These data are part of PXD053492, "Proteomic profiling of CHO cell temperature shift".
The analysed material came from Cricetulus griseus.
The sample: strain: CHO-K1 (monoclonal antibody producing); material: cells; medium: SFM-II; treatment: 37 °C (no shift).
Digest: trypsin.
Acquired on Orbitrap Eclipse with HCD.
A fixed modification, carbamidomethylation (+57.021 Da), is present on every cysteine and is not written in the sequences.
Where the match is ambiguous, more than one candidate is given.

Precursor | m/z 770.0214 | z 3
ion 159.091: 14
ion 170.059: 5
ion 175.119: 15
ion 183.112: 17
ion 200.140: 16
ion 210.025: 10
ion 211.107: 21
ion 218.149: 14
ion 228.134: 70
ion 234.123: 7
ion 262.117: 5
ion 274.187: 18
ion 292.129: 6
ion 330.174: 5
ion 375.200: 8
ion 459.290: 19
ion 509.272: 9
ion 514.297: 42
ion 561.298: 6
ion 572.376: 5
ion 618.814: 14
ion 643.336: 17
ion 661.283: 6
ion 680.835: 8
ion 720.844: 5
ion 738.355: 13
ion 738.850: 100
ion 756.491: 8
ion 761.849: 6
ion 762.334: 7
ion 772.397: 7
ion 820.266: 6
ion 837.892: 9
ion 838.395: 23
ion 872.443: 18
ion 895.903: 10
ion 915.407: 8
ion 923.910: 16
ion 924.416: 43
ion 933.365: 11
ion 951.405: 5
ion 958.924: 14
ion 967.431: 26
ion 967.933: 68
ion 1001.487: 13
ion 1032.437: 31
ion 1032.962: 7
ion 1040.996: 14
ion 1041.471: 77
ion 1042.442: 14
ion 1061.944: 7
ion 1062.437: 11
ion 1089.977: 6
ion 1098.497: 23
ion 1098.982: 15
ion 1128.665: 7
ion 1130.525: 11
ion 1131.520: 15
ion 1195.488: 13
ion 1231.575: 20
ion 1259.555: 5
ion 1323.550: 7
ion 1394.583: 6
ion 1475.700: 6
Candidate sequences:
* LNFSGDAEDKTEETQEPLER, probability 0.99
PTMs: none; Theoretical neutral mass: 2307.0503 Da; Bonds covered: 11 of 19; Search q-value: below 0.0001; Protein's organism: Cricetulus griseus; Precursor neutral mass: 2307.042 Da; Residues the ladder does not order: L1-N2, G5-D6, A7-K10, T14-Q15, P17-E19
Matched peaks:
m/z 175.12: y1
m/z 200.14: a2
m/z 211.11: b2-NH3
m/z 228.13: b2
m/z 292.13: internal FSG
m/z 375.20: b3
m/z 514.30: y4
m/z 643.34: y5
m/z 837.89: y14++
m/z 872.44: y7
m/z 915.41: y16-NH3++
m/z 923.91: y16++
m/z 958.92: y17-NH3++
m/z 967.43: y17++
m/z 1001.49: y8
m/z 1130.53: y9
m/z 1131.52: y9 isotope
m/z 1231.58: y10